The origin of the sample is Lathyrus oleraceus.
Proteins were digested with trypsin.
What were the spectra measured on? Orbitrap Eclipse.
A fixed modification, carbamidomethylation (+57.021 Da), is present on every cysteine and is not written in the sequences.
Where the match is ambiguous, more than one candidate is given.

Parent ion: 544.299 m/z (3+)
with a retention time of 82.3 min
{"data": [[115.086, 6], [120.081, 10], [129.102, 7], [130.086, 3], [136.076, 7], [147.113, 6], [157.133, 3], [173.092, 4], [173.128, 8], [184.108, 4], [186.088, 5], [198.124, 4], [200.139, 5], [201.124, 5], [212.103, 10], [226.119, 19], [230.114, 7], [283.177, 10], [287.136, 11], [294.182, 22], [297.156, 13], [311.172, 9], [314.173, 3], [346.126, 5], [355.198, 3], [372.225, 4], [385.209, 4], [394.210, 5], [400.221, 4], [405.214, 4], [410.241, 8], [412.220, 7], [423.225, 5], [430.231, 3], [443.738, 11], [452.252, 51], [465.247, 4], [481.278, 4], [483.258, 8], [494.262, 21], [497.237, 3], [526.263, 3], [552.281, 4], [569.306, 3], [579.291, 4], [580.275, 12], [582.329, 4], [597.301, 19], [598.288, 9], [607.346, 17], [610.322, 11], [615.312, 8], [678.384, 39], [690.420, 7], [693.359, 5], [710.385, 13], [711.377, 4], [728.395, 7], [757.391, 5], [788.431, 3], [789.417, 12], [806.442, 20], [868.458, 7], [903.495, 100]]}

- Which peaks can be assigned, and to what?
  immonium F: 120.081
y1-H2O: 129.102
y1-NH3: 130.086
y1: 147.113
int TA: 173.092
int TV-CO: 173.128
int AN: 186.088
int PQ-CO: 198.124
int TV: 201.124
b3-H2O: 212.103
int PQ: 226.119
b3: 230.114
int TAN: 287.136
y2: 294.182
int PQA: 297.156
b4-H2O: 311.172
int IAE: 314.173
int AIAE: 385.209
int TANI: 400.221
y3-H2O: 405.214
int IPQA: 410.241
b5-H2O: 412.220
y3: 423.225
b5: 430.231
y8-NH3^2+: 443.738
y8^2+: 452.252
int PQAIA: 481.278
b6-H2O: 483.258
y4: 494.262
b7-H2O: 597.301
b7-NH3: 598.288
y5: 607.346
int PQAIAE: 610.322
b7: 615.312
y6: 678.384
b8-H2O: 710.385
b8: 728.395
y7-H2O: 788.431
y7-NH3: 789.417
y7: 806.442
y8: 903.495

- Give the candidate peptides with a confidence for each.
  {"AGTVTANIPQAIAEFK": "99%"}

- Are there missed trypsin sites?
  No site was missed.

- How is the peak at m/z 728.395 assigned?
  The peak at m/z 728.395 is assigned to b8, which represents the first 8 residues (AGTVTANI), charge 1+.

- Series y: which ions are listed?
  y1, y2, y3, y4, y5, y6, y7 and y8.

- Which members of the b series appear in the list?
  b3, b5, b7 and b8.